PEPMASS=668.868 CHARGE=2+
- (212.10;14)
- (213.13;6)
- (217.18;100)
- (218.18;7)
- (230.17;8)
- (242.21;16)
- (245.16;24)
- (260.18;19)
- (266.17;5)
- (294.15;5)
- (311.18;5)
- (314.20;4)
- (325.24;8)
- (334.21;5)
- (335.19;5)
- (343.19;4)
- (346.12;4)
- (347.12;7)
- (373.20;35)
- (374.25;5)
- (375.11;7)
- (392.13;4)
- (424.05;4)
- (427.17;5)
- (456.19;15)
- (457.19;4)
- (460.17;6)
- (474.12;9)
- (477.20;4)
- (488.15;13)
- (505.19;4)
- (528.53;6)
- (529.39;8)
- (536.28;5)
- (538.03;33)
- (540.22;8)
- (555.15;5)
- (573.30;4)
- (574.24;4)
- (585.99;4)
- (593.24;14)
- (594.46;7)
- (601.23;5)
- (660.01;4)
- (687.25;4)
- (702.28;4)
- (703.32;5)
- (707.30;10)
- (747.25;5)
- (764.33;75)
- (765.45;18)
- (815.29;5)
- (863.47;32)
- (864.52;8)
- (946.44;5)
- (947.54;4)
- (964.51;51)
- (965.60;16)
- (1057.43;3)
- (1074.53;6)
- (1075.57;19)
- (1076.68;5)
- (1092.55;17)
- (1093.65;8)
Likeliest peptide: MLQTVGNGYLLK - 99%
Modified residues: none
Formula: C60H101N15O17S
Intensity explained: 71%
Bonds covered: 8 of 11
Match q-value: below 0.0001
Protein: Kanosamine-6-phosphate phosphatase (ntdB, O07565)
Taxon: Bacillus subtilis
Peak assignments:
a2 217.18
y2-H2O 242.21
b2 245.16
y2 260.18
y3 or b3 373.20
b4-H2O 456.19
b4 474.12
y4 536.28
y10-H2O 2+ 538.03
b5-H2O 555.15
b5 573.30
y5 593.24
y6 707.30
y7 764.33
y7 13C 765.45
y8 863.47
y8 13C 864.52
y9 964.51
y9 13C 965.60
y10-H2O 1074.53
y10-NH3 1075.57
y10-NH3 13C 1076.68
y10 1092.55
y10 13C 1093.65

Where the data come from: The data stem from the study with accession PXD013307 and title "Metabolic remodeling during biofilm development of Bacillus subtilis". The sample was sourced from Bacillus subtilis subsp. subtilis NCIB 3610 = ATCC 6051 = DSM 10. Conditions of this sample: strain: NCIB 3610; material: pellicle biofilm cells; time: 32 h. Enzyme used for proteolysis: trypsin. Peptides were fragmented with HCD. Expect fragment mass errors of up to 0.5 m/z.